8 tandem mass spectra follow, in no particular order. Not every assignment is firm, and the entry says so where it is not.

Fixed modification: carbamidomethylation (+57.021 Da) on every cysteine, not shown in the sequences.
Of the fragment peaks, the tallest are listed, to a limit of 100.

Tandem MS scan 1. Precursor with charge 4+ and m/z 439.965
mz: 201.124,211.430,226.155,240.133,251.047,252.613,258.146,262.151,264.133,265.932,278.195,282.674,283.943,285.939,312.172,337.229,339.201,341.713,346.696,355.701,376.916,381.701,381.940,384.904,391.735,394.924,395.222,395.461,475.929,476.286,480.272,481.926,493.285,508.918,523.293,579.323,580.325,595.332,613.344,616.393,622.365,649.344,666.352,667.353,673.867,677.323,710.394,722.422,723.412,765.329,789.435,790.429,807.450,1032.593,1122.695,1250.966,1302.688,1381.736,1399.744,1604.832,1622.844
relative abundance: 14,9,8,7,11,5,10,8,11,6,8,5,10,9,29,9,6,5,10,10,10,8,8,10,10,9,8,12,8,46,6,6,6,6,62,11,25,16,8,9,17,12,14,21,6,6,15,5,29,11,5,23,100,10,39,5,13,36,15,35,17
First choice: QSPGSTS(+79.97)PKPPHTLSR (confidence 0.40); alternatively QS(+79.97)PGSTSPKPPHTLSR (confidence 0.25); alternatively QSPGS(+79.97)TSPKPPHTLSR (confidence 0.15); alternatively QSPGST(+79.97)SPKPPHTLSR (confidence 0.10)
What each peak is (first sequence): 807.450 is y7 | 476.286 is y4 | 595.332 is y5-H2O | 710.394 is y6 | 355.701 is y6^2 | 346.696 is y6-H2O^2 | 1032.593 is y9 | 395.222 is y7-H2O^2 | 613.344 is y5 | 262.151 is y2 | 673.867 is y13-H3PO4^2 | 789.435 is y7-H2O

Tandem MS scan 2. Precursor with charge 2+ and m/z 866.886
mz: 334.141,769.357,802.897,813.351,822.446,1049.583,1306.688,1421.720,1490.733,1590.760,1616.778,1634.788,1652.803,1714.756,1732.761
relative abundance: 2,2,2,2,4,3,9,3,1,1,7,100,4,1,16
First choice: SGS(+79.97)DAGEARPPTPASPR (confidence 0.50); alternatively S(+79.97)GSDAGEARPPTPASPR (confidence 0.40)
What each peak is (first sequence): 1732.761 is parent | 1306.688 is y13 | 822.446 is y8 | 1049.583 is y10 | 1421.720 is y14 | 813.351 is b9-H3PO4 | 1490.733 is y15-H3PO4

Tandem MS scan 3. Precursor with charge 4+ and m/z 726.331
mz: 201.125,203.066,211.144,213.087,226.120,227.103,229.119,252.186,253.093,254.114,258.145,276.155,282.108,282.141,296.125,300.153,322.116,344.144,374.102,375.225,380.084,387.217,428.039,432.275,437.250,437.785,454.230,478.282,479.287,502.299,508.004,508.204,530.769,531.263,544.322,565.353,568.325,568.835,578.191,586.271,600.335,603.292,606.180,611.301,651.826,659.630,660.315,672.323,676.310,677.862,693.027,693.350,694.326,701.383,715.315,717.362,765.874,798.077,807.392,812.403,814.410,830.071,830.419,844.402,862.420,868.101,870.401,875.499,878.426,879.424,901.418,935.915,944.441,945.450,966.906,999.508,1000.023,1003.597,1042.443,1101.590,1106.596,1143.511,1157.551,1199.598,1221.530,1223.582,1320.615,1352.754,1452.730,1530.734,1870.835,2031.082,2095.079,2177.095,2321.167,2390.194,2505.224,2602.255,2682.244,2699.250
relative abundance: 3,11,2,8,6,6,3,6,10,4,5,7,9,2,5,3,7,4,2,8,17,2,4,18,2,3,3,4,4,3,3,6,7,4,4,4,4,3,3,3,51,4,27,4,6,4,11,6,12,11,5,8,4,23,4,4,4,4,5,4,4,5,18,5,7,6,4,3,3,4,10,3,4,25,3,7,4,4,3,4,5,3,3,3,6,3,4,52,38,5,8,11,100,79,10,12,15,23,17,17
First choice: DSPDS(+79.97)PEPPNKKPLVEM(+15.99)DETPQVEK (confidence 0.90); alternatively DS(+79.97)PDSPEPPNKKPLVEM(+15.99)DETPQVEK (confidence 0.10)
What each peak is (first sequence): 2095.079 is y18 | 600.335 is y5 | 606.180 is int(PDS(+79.97)PE) | 945.450 is y8 | 701.383 is y6 | 2602.255 is y23-H3PO4 | 830.419 is y7 | 2682.244 is y23-H2O | 380.084 is int(PDS(+79.97)) | 2505.224 is y22-H3PO4 | 2390.194 is y21-H3PO4 | 203.066 is b2 | 2031.082 is y18-CH4SO | 2321.167 is y20 | 282.108 is b3-H2O | 375.225 is y3 | 999.508 is y17^2 | 276.155 is y2 | 1221.530 is y10 | 830.071 is y21^3 | 258.145 is y2-H2O | 1530.734 is y13 | 765.874 is y13^2 | 1320.615 is y11 | 812.403 is y7-H2O | 454.230 is int(PQVE) | 437.250 is int(PPNK)

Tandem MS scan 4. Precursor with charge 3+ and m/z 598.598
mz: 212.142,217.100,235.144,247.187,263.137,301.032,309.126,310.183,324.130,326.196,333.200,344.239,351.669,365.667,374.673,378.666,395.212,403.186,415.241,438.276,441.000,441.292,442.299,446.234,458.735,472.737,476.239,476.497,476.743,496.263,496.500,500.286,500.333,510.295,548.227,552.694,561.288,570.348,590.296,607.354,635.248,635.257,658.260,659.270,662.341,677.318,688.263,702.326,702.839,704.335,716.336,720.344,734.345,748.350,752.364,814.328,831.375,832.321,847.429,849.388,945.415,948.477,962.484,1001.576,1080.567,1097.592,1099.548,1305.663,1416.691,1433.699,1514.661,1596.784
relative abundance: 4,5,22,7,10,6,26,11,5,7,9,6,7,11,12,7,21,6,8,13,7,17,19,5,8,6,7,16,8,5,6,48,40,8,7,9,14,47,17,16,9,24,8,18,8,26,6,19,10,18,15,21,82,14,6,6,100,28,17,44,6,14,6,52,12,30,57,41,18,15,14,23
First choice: HADHSSLTLGSGSS(+79.97)TTR (confidence 0.45); alternatively HADHSSLTLGSGSST(+79.97)TR (confidence 0.25); alternatively HADHSSLTLGSGSSTT(+79.97)R (confidence 0.20); alternatively HADHSSLTLGSGS(+79.97)STTR (confidence 0.10)
What each peak is (first sequence): 831.375 is b8-H2O | 734.345 is y8-H3PO4 | 849.388 is b8 | 832.321 is y8 | 677.318 is y7-H3PO4 | 309.126 is b6-H2O^2 | 635.257 is b6 | 720.344 is a7 | 847.429 is y9-H3PO4 | 590.296 is y6-H3PO4 | 748.350 is b7 | 948.477 is y10-H3PO4 | 374.673 is b7^2 | 365.667 is b7-H2O^2 | 548.227 is b5 | 472.737 is b9-H2O^2 | 688.263 is y6 | 962.484 is b9 | 945.415 is y9 | 446.234 is y4-H3PO4 | 324.130 is b3

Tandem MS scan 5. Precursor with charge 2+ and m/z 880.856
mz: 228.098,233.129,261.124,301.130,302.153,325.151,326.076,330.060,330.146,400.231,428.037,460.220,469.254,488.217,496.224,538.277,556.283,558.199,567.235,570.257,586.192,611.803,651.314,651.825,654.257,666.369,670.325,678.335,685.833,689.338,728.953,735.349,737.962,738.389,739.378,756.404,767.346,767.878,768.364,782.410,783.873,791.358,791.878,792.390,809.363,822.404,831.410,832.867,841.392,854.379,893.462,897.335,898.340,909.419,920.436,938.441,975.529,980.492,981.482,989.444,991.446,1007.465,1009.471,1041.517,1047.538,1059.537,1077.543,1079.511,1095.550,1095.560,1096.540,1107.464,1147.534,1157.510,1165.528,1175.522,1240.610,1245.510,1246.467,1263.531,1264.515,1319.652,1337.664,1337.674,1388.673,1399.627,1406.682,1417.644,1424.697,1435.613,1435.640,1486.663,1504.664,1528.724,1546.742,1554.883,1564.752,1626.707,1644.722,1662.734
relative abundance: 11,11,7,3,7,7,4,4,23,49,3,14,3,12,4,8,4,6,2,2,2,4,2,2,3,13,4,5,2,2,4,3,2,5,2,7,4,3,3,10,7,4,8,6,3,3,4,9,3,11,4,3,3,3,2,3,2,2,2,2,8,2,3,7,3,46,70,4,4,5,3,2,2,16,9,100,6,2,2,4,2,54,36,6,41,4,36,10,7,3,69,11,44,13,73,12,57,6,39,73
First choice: S(+79.97)ASPYPSHSLSS(+79.97)PQR (confidence 0.90); alternatively SAS(+79.97)PYPSHSLSS(+79.97)PQR (confidence 0.05)
What each peak is (first sequence): 1175.522 is y10 | 1077.543 is y10-H3PO4 | 1435.640 is y12 | 400.231 is y3 | 1504.664 is y13-H2O | 1337.664 is y12-H3PO4 | 1157.510 is y10-H2O | 488.217 is b5-H3PO4 | 228.098 is b3-H3PO4 | 233.129 is int(PY-CO) | 854.379 is y7 | 1417.644 is y12-H2O | 991.446 is y8 | 261.124 is int(PY) | 756.404 is y7-H3PO4 | 325.151 is b4-H3PO4 | 1424.697 is y13-H3PO4 | 558.199 is a5 | 1240.610 is y11-H3PO4 | 893.462 is y8-H3PO4 | 767.346 is y6 | 496.224 is y8^2 | 556.283 is y5-H3PO4 | 326.076 is b3 | 469.254 is y4-H3PO4 | 809.363 is b8-H3PO4 | 1009.471 is b10-H3PO4 | 654.257 is y5 | 586.192 is b5 | 1107.464 is b10 | 567.235 is y4 | 980.492 is y9-H3PO4

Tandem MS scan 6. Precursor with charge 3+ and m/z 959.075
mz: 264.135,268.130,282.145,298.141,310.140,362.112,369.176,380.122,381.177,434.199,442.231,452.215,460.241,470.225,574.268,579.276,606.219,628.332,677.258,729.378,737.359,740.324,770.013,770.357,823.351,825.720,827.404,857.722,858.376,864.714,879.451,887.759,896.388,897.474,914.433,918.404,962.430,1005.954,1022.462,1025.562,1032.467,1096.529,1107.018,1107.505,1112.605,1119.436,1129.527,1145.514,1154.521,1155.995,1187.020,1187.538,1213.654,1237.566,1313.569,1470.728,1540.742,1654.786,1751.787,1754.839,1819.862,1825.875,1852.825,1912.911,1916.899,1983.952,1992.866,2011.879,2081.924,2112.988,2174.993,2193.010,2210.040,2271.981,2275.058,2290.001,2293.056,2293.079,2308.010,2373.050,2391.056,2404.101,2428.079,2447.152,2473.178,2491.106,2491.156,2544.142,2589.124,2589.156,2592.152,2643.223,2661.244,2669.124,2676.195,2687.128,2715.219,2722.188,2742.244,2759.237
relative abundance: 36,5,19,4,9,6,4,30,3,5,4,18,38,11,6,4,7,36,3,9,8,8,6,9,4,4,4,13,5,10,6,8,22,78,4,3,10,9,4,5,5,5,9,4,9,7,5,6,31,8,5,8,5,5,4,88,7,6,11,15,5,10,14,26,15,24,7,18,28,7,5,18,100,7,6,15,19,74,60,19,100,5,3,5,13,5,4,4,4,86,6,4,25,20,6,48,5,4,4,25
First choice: TS(+79.97)PTTPEASATNS(+79.97)PCTSKPATPAPSEK (confidence 0.65); alternatively TSPTT(+79.97)PEASATNS(+79.97)PCTSKPATPAPSEK (confidence 0.25)
What each peak is (first sequence): 2391.056 is y23-H2O | 2210.040 is y22-H3PO4 | 1470.728 is y14 | 2589.156 is y25-H2O | 897.474 is y9 | 2308.010 is y22 | 460.241 is y4 | 628.332 is y6 | 1154.521 is y22^2 | 2081.924 is y20 | 1912.911 is y19-H3PO4 | 1983.952 is y20-H3PO4 | 2290.001 is y22-H2O | 1754.839 is y17-H3PO4 | 1852.825 is y17 | 1751.787 is y16 | 470.225 is b5-H3PO4 | 962.430 is y18^2 | 1825.875 is y18-H3PO4 | 1112.605 is y11 | 1005.954 is y19^2 | 729.378 is y7 | 1992.866 is y19-H2O | 2112.988 is y21-H3PO4 | 879.451 is y9-H2O | 1145.514 is y22-H2O^2 | 574.268 is int(PCTSK) | 2676.195 is y26-H3PO4 | 268.130 is b3-H3PO4 | 1032.467 is y20-H2O^2 | 1213.654 is y12 | 1025.562 is y10 | 298.141 is int(PEA) | 827.404 is y16-H3PO4^2 | 369.176 is b4-H3PO4 | 442.231 is y4-H2O | 918.404 is y17-NH3^2

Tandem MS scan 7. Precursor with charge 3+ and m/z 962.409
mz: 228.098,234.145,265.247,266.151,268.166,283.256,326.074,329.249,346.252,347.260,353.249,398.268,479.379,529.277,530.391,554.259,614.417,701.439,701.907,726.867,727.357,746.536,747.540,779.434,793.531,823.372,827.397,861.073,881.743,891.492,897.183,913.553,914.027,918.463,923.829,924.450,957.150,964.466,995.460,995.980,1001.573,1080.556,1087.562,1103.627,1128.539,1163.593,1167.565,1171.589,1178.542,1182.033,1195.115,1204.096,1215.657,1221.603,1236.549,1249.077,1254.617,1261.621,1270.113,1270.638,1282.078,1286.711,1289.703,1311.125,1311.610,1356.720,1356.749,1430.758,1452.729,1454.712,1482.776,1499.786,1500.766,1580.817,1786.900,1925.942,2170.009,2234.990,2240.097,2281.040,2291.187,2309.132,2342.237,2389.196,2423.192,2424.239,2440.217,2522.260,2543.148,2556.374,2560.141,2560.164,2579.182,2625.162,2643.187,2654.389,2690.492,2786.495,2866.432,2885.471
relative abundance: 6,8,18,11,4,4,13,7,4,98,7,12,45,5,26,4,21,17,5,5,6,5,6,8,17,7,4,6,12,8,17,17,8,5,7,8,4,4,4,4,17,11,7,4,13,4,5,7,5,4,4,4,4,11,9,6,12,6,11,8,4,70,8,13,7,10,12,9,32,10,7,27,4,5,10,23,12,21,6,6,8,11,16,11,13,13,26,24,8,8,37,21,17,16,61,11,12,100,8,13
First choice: S(+79.97)GTPTQDEM(+15.99)M(+15.99)DKPTSSSVDTMSLLSK (confidence 0.65); alternatively SGT(+79.97)PTQDEM(+15.99)M(+15.99)DKPTSSSVDTMSLLSK (confidence 0.25)
What each peak is (first sequence): 2643.187 is y24-H2O | 2560.141 is y23 | 1452.729 is y14 | 326.074 is b3 | 1254.617 is y12 | 1080.556 is y10 | 234.145 is y2 | 2543.148 is y23-NH3 | 779.434 is y7 | 228.098 is b3-H3PO4 | 1580.817 is y15 | 726.867 is y14^2 | 554.259 is b6-H3PO4 | 995.460 is y18^2

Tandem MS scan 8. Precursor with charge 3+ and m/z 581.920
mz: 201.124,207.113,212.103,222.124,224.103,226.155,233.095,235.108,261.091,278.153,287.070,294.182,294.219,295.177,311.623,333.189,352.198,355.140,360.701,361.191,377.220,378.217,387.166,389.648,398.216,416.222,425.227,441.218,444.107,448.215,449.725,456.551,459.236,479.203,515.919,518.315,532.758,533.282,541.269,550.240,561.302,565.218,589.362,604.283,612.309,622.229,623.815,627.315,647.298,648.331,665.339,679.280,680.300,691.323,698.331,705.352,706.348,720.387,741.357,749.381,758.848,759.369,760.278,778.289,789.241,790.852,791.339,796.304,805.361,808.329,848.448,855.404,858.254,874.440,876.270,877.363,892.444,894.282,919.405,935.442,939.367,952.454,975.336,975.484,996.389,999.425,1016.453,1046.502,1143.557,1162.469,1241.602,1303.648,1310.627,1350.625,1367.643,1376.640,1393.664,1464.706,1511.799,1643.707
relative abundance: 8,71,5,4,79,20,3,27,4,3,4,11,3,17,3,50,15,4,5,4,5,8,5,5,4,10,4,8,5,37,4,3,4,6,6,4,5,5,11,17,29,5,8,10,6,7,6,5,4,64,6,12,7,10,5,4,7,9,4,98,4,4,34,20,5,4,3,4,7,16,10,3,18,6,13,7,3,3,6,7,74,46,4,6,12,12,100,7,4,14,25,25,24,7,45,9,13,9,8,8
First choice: YATS(+79.97)PKPNNSYM(+15.99)FK (confidence 0.90); alternatively YAT(+79.97)SPKPNNSYM(+15.99)FK (confidence 0.05)
What each peak is (first sequence): 1016.453 is y8 | 207.113 is a2 | 952.454 is y8-CH4SO | 235.108 is b2 | 1241.602 is y10 | 1310.627 is y11-H3PO4 | 808.329 is b7-NH3 | 999.425 is y8-NH3 | 294.182 is y2 | 604.283 is y4 | 691.323 is y5 | 441.218 is y3 | 805.361 is y6 | 706.348 is y12-H3PO4^2 | 919.405 is y7 | 612.309 is y10-H2O^2 | 627.315 is y5-CH4SO | 377.220 is y3-CH4SO | 790.852 is y13^2 | 758.848 is y13-CH4SO^2 | 741.357 is y6-CH4SO | 855.404 is y7-CH4SO

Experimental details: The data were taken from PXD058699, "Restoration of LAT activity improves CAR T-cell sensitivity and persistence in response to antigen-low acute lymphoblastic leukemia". The sample analysed here came from Homo sapiens. The proteins underwent trypsin digestion. Mass spectrometer: Q Exactive HF-X. These are deconvoluted peaks, so an ion of higher charge, the precursor included, can appear at its 1+ m/z.